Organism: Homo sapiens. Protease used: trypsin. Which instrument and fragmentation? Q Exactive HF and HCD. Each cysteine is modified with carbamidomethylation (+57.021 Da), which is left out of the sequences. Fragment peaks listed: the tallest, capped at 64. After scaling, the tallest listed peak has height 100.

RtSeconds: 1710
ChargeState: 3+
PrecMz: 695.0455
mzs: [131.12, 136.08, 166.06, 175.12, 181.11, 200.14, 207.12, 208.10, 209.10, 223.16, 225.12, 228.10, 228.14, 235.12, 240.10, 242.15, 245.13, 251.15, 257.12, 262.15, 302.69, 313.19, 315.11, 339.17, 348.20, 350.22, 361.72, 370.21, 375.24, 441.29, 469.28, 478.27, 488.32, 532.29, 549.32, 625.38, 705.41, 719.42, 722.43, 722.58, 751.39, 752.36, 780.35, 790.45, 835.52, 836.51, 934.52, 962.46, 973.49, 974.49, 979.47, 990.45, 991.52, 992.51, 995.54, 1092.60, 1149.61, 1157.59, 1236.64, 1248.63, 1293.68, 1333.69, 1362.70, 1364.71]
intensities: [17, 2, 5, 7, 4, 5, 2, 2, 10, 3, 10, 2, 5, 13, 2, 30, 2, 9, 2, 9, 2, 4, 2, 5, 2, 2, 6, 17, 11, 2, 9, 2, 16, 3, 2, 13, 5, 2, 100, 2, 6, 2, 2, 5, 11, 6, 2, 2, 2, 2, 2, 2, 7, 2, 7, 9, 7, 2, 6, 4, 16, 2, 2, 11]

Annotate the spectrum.
175.12 y1, 262.15 y2, 375.24 y3, 488.32 y4, 625.38 y5, 313.19 y5²⁺, 722.43 y6, 361.72 y6²⁺, 835.52 y7, 995.54 y8, 1092.60 y9, 1149.61 y10, 1236.64 y11, 1293.68 y12, 1364.71 y13, 751.39 y14²⁺, 242.15 b2, 370.21 b3, 469.28 b4, 719.42 b6, 790.45 b7, 934.52 b9, 991.52 b10, 1248.63 b12, 245.13 y2-NH3, 705.41 y6-NH3, 225.12 b2-NH3, 974.49 b10-NH3, 441.29 a4, 181.11 internal-HA-CO, 200.14 internal-QV-CO, 207.12 internal-PH-CO, 209.10 internal-HA, 223.16 internal-LH-CO, 228.14 internal-QV, 235.12 internal-PH, 251.15 internal-LH, 257.12 internal-QQ, 315.11 internal-GPC, 348.20 internal-LPH, 350.22 internal-VLH, 478.27 internal-QVLH

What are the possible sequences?
LQQVLHAGSGPCLPHLLSR (prob. 0.99)

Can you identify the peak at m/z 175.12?
m/z 175.12 = y1; the last residue (R), charge 1+.

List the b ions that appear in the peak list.
b2, b3, b4, b6, b7, b9, b10 and b12.

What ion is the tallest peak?
m/z 722.43 = y6; the last 6 residues (PHLLSR), charge 1+.